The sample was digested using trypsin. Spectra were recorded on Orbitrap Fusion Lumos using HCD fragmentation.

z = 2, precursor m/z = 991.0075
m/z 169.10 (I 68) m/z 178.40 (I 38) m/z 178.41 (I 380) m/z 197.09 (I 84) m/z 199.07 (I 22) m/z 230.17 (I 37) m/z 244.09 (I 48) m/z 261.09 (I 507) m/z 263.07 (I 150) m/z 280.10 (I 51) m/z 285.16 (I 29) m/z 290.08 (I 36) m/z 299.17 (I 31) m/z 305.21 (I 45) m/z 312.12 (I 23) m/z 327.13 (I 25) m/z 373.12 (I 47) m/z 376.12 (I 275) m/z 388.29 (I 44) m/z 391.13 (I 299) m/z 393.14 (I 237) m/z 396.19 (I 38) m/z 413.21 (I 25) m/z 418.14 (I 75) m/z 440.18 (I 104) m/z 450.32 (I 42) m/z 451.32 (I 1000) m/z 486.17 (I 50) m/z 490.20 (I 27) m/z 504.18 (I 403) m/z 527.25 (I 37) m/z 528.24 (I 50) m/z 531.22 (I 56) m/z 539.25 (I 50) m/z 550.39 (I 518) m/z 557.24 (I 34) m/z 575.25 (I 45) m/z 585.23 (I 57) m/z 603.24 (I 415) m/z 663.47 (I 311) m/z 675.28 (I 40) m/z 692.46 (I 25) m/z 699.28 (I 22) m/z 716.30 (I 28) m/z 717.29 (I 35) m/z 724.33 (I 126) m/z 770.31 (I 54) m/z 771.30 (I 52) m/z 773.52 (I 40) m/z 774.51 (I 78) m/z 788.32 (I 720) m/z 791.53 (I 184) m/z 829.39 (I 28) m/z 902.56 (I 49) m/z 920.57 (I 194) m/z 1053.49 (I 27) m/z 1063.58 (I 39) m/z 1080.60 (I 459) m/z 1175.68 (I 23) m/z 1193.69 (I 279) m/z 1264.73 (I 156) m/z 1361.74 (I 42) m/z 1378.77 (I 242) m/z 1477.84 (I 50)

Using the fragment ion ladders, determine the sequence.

At charge 2+, a precursor m/z of 991.0075 gives a neutral mass of 1980.000 Da.

Series: y; read from: C-terminus; start: water plus a proton (19.018):
y1 451.32: +432.30 = K(+304.21)
y2 550.39: +99.07 = V
y3 663.47: +113.08 = L/I
y4 791.53: +128.06 = Q
y5 920.57: +129.04 = E
y6 1080.60: +160.03 = C(+57.02)
y7 1193.69: +113.09 = L/I
y8 1264.73: +71.04 = A
y9 1378.77: +114.04 = N
y10 1477.84: +99.07 = V
Last y ion to MH+: 503.17 = a gap of unknown composition

b series from the N-terminal end, starting value H+ (1.007):
b2 261.09: +260.08 = possibly E + M
b3 376.12: +115.03 = D
b4 504.18: +128.06 = Q
b5 603.24: +99.06 = V
b6 717.29: +114.05 = N
b7 788.32: +71.03 = A

Result: (260.08 Da)DQVNALC[+57.0215]EQLVK[+304.2071], incomplete where a mass is shown. Leu and Ile weigh the same, so both are written L.

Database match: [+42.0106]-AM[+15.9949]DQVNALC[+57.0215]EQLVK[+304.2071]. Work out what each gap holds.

The gap of 260.08 is [+42.0106]-AM[+15.9949], calculated 260.083.
Its calculated mass is 1979.998 Da, and the precursor gives 1980.000.

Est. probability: 0.99
Ions assigned: y1 (451.32), y2 (550.39), y3 (663.47), y4 (791.53), y5 (920.57), y6 (1080.60), y7 (1193.69), y8 (1264.73), y9 (1378.77), y10 (1477.84), b2 (261.09), b3 (376.12), b4 (504.18), b5 (603.24), b6 (717.29), b7 (788.32), y4-H2O (773.52), y4-NH3 (774.51), y5-H2O (902.56), y6-NH3 (1063.58), y7-H2O (1175.68), y9-NH3 (1361.74), b2-CH4SO (197.09), b3-CH4SO (312.12), b4-CH4SO (440.18), b4-H2O (486.17), b5-CH4SO (539.25), b5-H2O (585.23), b6-H2O (699.28), b7-CH4SO (724.33), b7-H2O (770.31), b7-NH3 (771.30), a5 (575.25), internal-DQ (244.09), internal-M[+15.9949]D (263.07), internal-VNA (285.16), internal-C[+57.0215]E (290.08), internal-NAL (299.17), internal-M[+15.9949]DQ (391.13), internal-QVNA (413.21), internal-C[+57.0215]EQ (418.14), internal-M[+15.9949]DQV (490.20), internal-LC[+57.0215]EQ (531.22), intact tag (305.21)